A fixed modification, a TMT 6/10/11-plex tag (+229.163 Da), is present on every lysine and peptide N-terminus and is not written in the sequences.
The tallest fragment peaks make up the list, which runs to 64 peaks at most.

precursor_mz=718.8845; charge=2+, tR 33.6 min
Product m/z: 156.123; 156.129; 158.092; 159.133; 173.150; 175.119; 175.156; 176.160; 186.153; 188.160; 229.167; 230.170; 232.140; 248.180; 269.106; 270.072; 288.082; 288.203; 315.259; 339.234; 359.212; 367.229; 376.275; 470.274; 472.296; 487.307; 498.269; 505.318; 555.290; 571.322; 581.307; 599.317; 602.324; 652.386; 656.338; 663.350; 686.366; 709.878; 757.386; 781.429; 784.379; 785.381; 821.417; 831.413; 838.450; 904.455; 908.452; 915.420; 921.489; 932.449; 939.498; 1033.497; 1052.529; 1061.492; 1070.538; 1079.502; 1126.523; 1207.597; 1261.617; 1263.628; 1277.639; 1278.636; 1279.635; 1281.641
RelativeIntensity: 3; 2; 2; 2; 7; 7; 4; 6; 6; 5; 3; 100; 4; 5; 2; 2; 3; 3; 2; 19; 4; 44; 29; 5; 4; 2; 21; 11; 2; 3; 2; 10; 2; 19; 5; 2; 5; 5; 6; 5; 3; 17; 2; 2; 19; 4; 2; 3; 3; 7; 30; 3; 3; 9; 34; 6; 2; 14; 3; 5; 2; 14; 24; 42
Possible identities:
- HMTGEFEK - near certain, 99%
Elemental formula: C58[13C]8H103N13[15N]2O18S
Matched intensity: 67%
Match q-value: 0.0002
Protein: GTP-binding nuclear protein Ran (Ran, Q9VZ23)
Neutral mass: 1435.754 Da
Fragment matches:
230.170 → cleaved tag
367.229 → b1
1070.538 → y7
939.498 → y6
376.275 → y1
498.269 → b2
838.450 → y5
652.386 → y3
339.234 → a1
785.381 → b5
505.318 → y2
599.317 → b3
1061.492 → b7
932.449 → b6
757.386 → a5
470.274 → a2
656.338 → b4
709.878 → precursor-H2O^2
781.429 → y4
904.455 → a6
1033.497 → a7
921.489 → y6-H2O
571.322 → a3
1052.529 → y7-H2O
487.307 → y2-H2O
581.307 → b3-H2O
821.417 → y5-NH3

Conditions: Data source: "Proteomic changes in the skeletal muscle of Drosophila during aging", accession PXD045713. Sample species: Drosophila melanogaster. Sample conditions: run type: fraction series; strain: w1118; material: thorax (skeletal muscle), male; mixed conditions: age 1 week and 8 weeks; fraction: 14. Digested with trypsin. Instrument: Orbitrap Fusion; fragmentation: HCD.